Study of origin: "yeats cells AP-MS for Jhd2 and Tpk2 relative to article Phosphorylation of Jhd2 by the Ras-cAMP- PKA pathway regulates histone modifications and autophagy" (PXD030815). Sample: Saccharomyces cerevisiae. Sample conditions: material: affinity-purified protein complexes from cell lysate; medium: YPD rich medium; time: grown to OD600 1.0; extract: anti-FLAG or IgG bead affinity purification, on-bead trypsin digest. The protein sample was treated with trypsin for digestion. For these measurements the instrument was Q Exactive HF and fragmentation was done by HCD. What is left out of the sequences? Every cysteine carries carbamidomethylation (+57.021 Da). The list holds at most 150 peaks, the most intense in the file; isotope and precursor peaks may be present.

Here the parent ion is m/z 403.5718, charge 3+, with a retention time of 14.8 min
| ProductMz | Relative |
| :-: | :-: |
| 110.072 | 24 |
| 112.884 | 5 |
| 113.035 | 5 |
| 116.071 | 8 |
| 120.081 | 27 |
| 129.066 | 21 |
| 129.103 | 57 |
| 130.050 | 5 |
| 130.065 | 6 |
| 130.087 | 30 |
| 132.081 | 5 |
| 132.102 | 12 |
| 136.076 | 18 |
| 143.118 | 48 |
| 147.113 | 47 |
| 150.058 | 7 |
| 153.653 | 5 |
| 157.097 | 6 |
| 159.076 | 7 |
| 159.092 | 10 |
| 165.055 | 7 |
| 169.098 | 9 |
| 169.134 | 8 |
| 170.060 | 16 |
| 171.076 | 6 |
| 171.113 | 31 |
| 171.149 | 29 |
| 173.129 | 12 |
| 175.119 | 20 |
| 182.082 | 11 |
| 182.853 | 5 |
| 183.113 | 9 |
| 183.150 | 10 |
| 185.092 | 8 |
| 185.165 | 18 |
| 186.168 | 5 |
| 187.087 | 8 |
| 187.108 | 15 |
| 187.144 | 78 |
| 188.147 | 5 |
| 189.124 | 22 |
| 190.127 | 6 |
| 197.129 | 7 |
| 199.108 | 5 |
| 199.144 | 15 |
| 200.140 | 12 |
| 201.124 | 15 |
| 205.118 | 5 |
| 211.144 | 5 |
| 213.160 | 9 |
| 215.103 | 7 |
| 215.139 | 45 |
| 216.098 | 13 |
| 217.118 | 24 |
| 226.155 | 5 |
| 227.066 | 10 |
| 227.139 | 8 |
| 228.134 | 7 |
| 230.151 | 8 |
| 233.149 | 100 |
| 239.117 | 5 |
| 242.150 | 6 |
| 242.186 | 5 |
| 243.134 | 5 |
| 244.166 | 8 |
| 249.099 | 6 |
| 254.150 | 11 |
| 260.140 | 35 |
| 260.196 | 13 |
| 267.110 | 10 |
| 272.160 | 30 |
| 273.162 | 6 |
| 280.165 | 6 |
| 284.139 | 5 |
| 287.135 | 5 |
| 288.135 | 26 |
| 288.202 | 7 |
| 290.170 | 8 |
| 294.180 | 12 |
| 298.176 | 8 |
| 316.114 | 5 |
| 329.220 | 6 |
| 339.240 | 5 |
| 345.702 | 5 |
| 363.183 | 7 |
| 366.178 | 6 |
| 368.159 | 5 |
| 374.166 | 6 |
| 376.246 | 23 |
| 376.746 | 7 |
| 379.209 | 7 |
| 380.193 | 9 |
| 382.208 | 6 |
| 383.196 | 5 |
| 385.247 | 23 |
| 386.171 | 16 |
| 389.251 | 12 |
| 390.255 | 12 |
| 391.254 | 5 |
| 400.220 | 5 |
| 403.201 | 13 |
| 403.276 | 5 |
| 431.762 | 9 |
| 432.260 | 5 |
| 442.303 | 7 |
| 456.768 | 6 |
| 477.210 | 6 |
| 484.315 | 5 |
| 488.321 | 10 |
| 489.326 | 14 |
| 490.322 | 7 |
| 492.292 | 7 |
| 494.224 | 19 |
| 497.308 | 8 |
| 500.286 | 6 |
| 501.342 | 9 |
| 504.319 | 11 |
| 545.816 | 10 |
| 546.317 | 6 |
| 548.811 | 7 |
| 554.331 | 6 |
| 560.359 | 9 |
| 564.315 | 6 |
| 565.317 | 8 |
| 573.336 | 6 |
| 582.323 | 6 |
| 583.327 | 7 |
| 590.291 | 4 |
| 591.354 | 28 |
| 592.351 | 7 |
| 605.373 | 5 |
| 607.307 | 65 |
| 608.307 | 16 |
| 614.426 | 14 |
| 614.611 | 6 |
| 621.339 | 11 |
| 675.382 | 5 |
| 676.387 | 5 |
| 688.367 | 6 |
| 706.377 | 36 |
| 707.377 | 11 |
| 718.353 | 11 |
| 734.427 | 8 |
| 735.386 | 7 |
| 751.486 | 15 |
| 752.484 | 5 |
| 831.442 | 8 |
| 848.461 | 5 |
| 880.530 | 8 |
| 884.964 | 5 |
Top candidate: TNLEHIQIIK - 99%
PTMs: none | Precursor mass error: +0.9 ppm | Bonds covered: 9 of 9 | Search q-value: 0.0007 | Source protein: T-complex protein 1 subunit beta (CCT2, P39076) | Species: Saccharomyces cerevisiae | Observed mass: 1207.694 Da
Ion assignments:
y3++: 187.14
y1-H2O: 129.10
y1: 147.11
y1-NH3: 130.09
immonium H: 110.07
y6++: 376.25
y6: 751.49
y5: 614.43
b2: 216.10
y2: 260.20
y7+++: 294.18
y9-NH3++: 545.82
y4: 501.34
y7-H2O++: 431.76
y8++: 497.31
y7: 880.53
y6++ isotope: 376.75
y9-NH3++ isotope: 546.32
y9++: 554.33
y4-NH3: 484.32
y6 isotope: 752.48
y2-H2O: 242.19
y7-H2O++ isotope: 432.26